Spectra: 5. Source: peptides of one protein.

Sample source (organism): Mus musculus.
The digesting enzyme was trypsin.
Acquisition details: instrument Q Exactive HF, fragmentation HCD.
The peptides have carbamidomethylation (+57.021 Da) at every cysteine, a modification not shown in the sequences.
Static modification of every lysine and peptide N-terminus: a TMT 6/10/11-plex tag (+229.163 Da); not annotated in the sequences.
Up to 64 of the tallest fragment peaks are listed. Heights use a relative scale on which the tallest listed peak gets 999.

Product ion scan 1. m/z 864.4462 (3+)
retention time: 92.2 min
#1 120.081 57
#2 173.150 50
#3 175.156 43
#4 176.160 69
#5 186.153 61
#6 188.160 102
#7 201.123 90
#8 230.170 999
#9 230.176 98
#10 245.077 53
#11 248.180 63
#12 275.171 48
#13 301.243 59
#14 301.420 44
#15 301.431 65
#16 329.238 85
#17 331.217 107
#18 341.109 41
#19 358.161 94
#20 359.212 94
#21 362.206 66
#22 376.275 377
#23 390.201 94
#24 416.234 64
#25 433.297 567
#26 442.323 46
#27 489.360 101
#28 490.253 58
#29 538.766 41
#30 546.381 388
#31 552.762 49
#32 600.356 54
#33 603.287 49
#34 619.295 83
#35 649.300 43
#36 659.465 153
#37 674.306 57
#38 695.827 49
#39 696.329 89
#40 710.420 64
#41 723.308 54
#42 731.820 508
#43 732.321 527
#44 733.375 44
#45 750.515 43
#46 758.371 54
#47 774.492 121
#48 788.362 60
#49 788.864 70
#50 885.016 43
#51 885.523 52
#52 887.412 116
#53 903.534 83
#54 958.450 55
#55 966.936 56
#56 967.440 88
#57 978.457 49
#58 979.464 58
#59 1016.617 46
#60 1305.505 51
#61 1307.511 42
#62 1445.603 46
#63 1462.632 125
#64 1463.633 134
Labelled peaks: 376.275 (y1 +K), 433.297 (y2 +G), 546.381 (y3 +L), 659.465 (y4 +I), 774.492 (y5 +D), 903.534 (y6 +E), 1016.617 (y7 +L), 359.212 (b1 +E), 490.253 (b2 +M), 619.295 (b3 +E), 552.762 (b7^2), 674.306 (b9^2 +EN), 1462.632 (b10 +D), 731.820 (b10^2), 788.362 (b11^2 +L), 966.936 (b14^2 +LED), 885.523 (y6-18), 758.371 (b4-17), 887.412 (b5-17), 958.450 (b6-17), 1445.603 (b10-17), 723.308 (b10-17^2), 331.217 (a1), 245.077 (internal ED), 358.161 (internal LED), 230.170 (intact tag), 732.321 (b10^2 13C), 788.864 (b11^2 13C), 967.440 (b14^2 13C), 1463.633 (b10 13C)
Peptide call: EMEREAEENDLLEDILGK
Confidence: confident

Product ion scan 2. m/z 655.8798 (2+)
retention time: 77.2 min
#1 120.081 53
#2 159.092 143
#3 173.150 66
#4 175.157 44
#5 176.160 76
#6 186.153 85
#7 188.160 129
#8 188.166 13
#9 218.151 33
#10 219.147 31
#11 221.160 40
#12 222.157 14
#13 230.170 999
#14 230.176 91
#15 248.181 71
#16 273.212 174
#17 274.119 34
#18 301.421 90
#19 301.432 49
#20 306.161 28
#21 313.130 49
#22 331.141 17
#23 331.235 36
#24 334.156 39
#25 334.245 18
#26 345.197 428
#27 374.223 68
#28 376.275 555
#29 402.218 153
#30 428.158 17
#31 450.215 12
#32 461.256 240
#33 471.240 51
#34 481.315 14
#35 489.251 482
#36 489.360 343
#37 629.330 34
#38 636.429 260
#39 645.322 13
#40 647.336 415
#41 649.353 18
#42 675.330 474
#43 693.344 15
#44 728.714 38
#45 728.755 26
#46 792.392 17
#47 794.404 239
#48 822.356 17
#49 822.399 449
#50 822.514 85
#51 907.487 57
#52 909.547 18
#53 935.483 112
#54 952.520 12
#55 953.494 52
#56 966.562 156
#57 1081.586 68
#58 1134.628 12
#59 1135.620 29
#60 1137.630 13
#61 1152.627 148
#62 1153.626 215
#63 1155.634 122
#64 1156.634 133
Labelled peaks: 376.275 (y1 +K), 489.360 (y2 +L), 636.429 (y3 +F), 822.514 (y4 +W), 909.547 (y5 +S), 966.562 (y6 +G), 345.197 (b1 +D), 402.218 (b2 +G), 489.251 (b3 +S), 675.330 (b4 +W), 822.399 (b5 +F), 935.483 (b6 +L), 471.240 (b3-18), 374.223 (a2), 461.256 (a3), 647.336 (a4), 794.404 (a5), 907.487 (a6), 274.119 (internal SW), 306.161 (internal WF-28), 313.130 (internal GSW-18), 331.141 (internal GSW), 334.156 (internal WF), 120.081 (imm F), 159.092 (imm W), 230.170 (intact tag)
Peptide call: DGSWFLK
Confidence: confident

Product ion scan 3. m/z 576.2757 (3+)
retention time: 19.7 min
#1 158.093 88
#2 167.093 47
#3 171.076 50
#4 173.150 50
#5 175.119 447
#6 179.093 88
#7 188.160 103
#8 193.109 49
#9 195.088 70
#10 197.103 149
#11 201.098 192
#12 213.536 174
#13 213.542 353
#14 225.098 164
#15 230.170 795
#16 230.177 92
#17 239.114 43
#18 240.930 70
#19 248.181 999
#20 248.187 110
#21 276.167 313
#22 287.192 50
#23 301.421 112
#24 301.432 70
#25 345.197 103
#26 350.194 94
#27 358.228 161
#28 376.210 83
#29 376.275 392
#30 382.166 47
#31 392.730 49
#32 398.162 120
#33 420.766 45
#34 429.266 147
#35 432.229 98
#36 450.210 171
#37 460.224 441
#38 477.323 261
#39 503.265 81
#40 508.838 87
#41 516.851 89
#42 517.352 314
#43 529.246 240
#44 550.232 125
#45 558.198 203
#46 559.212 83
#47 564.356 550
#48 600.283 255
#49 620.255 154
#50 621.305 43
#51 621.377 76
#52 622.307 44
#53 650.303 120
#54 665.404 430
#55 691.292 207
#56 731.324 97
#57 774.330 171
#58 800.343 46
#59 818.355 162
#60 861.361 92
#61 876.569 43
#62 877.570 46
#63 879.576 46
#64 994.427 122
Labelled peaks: 376.275 (y1 +K), 477.323 (y2 +T), 564.356 (y3 +S), 665.404 (y4 +T), 345.197 (b1 +D), 460.224 (b2 +D), 620.255 (b3 +C), 691.292 (b4 +A), 392.730 (y5-18^2), 774.330 (b5-64), 861.361 (b6-64), 432.229 (a2), 230.170 (intact tag)
Peptide call: DDCAM(+15.99)SHTSTK
Confidence: confident

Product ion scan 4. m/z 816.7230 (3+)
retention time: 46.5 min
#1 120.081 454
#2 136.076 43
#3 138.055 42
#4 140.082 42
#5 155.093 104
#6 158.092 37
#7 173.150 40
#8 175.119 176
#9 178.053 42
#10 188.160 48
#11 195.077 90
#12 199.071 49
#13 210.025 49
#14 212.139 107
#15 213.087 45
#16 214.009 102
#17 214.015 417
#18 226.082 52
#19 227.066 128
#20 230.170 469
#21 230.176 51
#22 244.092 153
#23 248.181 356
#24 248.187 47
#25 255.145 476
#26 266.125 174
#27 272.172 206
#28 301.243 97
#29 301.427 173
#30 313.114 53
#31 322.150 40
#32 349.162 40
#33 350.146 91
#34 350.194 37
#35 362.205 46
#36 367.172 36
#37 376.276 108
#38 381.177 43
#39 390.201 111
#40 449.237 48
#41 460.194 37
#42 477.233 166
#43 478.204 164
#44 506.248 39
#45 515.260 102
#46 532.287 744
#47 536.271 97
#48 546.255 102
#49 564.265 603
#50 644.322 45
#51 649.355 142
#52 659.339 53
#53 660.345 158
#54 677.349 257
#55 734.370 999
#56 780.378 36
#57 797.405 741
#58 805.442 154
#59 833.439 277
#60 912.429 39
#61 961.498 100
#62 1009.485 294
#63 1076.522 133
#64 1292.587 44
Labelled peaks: 175.119 (y1 +R), 272.172 (y2 +P), 532.287 (y4 +PY), 660.345 (y5 +Q), 797.405 (y6 +H), 912.429 (y7 +D), 1009.485 (y8 +P), 390.201 (b1 +C), 477.233 (b2 +S), 564.265 (b3 +S), 677.349 (b4 +I), 734.370 (b5 +G), 833.439 (b6 +V), 961.498 (b7 +Q), 1076.522 (b8 +D), 1292.587 (b10 +SE), 158.092 (y1-17), 255.145 (y2-17), 515.260 (y4-17), 780.378 (y6-17), 546.255 (b3-18), 659.339 (b4-18), 362.205 (a1), 449.237 (a2), 536.271 (a3), 649.355 (a4), 805.442 (a6), 213.087 (internal PD), 244.092 (internal QD), 266.125 (internal HQ), 350.146 (internal PDH), 478.204 (internal PDHQ), 120.081 (imm F), 136.076 (imm Y), 230.170 (intact tag)
Peptide call: CSSIGVQDSEFPDHQPYPR
Confidence: confident

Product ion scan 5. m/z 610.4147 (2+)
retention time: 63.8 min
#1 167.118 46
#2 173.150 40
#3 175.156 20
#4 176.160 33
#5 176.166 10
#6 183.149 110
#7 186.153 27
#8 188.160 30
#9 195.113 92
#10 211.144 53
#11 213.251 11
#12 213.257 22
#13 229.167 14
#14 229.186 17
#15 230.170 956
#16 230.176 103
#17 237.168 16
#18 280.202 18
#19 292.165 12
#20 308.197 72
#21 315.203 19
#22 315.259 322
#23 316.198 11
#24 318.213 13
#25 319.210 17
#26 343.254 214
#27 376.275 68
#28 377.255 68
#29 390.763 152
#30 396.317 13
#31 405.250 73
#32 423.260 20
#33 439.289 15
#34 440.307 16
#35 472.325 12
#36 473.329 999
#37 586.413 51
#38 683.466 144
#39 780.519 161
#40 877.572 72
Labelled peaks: 376.275 (y1 +K), 473.329 (y2 +P), 586.413 (y3 +I), 683.466 (y4 +P), 780.519 (y5 +P), 390.763 (y5^2), 877.572 (y6 +P), 439.289 (y6^2), 343.254 (b1 +I), 440.307 (b2 +P), 315.259 (a1), 167.118 (internal PP-28), 183.149 (internal PI-28), 195.113 (internal PP), 211.144 (internal PI), 292.165 (internal PPP), 308.197 (internal PPI), 405.250 (internal PPPI), 230.170 (intact tag)
Peptide call: IPPPIPK
Confidence: confident

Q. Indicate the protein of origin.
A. Disks large-associated protein 2 (Dlgap2, Q8BJ42).

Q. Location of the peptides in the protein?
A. DDCAMSHTSTK (177-187), CSSIGVQDSEFPDHQPYPR (718-736), DGSWFLK (871-877), EMEREAEENDLLEDILGK (892-909), IPPPIPK (992-998).

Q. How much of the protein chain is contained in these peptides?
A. The protein has 1059 residues and they cover 62 of them (6%).